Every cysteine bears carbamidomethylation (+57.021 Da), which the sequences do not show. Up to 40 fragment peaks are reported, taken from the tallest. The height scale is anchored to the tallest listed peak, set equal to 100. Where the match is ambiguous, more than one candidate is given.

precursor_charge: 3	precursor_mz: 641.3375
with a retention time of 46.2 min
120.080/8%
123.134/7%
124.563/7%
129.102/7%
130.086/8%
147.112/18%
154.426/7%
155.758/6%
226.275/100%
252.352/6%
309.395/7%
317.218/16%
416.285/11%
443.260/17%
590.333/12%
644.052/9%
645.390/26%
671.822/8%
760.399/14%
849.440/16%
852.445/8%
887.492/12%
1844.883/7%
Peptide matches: {"KSQVFSTAADNQTQVGIK": "fairly confident"}
PTMs: none; Monoisotopic mass: 1920.9905 Da; Error: +0.1 ppm; Share of listed intensity explained: 49%; Backbone bonds with an ion: 8 of 17; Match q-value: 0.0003; Source protein: Uncharacterized protein (CHLRE_09g393200v5, A0A2K3DDD4); Protein positions: 454-471; Residues the ladder does not order: K1-V4, S6-A8, A9-D10, N11-Q12, T13-Q14, G16-I17
Assignments: 645.390: y6; 147.112: y1; 443.260: b4; 849.440: b8; 317.218: y3; 760.399: b7-H2O; 590.333: b5; 887.492: y8; 416.285: y4; 130.086: y1-NH3; 120.080: imm(F); 129.102: y1-H2O

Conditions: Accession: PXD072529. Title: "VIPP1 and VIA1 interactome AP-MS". Species in the dataset: Synechocystis sp. PCC 6803 and Chlamydomonas reinhardtii. Sample conditions: extract: co-immunoprecipitation eluate, in-gel trypsin digest. Enzyme: trypsin. Fragmentation type: HCD.